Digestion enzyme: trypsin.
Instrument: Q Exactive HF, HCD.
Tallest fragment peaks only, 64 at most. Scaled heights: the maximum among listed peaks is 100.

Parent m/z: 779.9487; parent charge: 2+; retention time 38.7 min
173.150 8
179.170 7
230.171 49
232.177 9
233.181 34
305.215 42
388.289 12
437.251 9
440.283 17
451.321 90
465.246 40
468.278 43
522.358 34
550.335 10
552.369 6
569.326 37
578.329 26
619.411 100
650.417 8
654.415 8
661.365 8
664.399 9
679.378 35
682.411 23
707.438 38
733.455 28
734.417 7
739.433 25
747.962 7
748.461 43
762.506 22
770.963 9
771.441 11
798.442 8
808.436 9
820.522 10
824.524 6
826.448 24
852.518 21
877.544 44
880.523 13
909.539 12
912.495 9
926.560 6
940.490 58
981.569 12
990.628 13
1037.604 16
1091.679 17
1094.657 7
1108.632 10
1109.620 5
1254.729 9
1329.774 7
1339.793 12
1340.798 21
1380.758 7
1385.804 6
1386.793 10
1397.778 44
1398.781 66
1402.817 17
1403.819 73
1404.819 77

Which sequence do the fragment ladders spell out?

Precursor (2+) at m/z 779.9487: neutral mass 1557.883 Da.

y series, C-terminal residue first, counted from water plus a proton (19.018):
y1 451.321: +432.303 = K(+304.21)
y2 522.358: +71.037 = A
y3 619.411: +97.053 = P
y4 733.455: +114.044 = N
y5 880.523: +147.068 = F
y6 981.569: +101.046 = T
y7 1094.657: +113.088 = L/I
From the final y ion to the full peptide (MH+): 464.23 = C(+57.02) with the terminal +304.21

b series, read from the N-terminus, beginning at a proton (1.007):
b1 465.246: +464.239 = C(+57.02) with the terminal +304.21
b2 578.329: +113.083 = L/I
b3 679.378: +101.049 = T
b4 826.448: +147.070 = F
b5 940.490: +114.042 = N
MH+ less water exceeds the last b ion by 600.39, corresponding to a gap, left open

Match = (tmtpro)-C(cam)LTFNPAK(tmtpro), mass (calc.) = 1557.883 Da. These steps cannot tell L from I.

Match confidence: 99%
Assignments: 305.215 -> tag ion, 437.251 -> a(1), 451.321 -> y(1), 465.246 -> b(1), 522.358 -> y(2), 550.335 -> a(2), 578.329 -> b(2), 619.411 -> y(3), 661.365 -> b(3)-18, 679.378 -> b(3), 733.455 -> y(4), 771.441 -> precursor-17(2+), 808.436 -> b(4)-18, 826.448 -> b(4), 880.523 -> y(5), 912.495 -> a(5), 940.490 -> b(5), 981.569 -> y(6), 1094.657 -> y(7)
Probable co-eluting peptide: (tmtpro)-YTIGLGQAK(tmtpro)/2 at m/z 779.98, with 569.326 -> b(2), 650.417 -> y(3), 682.411 -> b(3), 707.438 -> y(4), 739.433 -> b(4), 820.522 -> y(5), 852.518 -> b(5), 877.544 -> y(6), 909.539 -> b(6), 990.628 -> y(7), 1037.604 -> b(7), 1091.679 -> y(8), 1108.632 -> b(8)